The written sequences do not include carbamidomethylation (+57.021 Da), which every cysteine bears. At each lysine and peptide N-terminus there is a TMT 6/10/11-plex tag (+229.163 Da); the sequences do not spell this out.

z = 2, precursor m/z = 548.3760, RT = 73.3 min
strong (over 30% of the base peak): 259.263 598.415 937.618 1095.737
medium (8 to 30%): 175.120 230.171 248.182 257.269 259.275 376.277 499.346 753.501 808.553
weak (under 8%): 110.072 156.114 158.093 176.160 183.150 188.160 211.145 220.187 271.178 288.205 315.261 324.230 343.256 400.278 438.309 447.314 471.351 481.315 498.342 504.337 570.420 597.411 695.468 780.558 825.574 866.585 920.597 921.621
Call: LGVVPILR (99%)
Chemical formula: C49[13C]4H95N12[15N]O11
Protein match: Uracil phosphoribosyltransferase (upp, P39149)
Residues: 72-79
Species: Bacillus subtilis
Residues whose order the peaks leave open: none
Peaks accounted for: y1-NH3 = 158.09; y1 = 175.12; tag ion = 230.17; y2-NH3 = 271.18; y2 = 288.21; a1 = 315.26; int PIL = 324.23; b1 = 343.26; b2 = 400.28; a3 = 471.35; y4-NH3 = 481.32; y4 = 498.34; b3 = 499.35; a4 = 570.42; y5 = 597.41; b4 = 598.42; b5 = 695.47; y7 = 753.50; a6 = 780.56; b6 = 808.55

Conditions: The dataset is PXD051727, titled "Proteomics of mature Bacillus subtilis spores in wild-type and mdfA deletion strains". The material is from Bacillus subtilis PY79. Sample details: strain: PY79; material: mature spores; extract: high pH reversed-phase peptide fraction; fraction: 8. Peptides were generated by digestion with trypsin. Acquisition instrument: Orbitrap Fusion.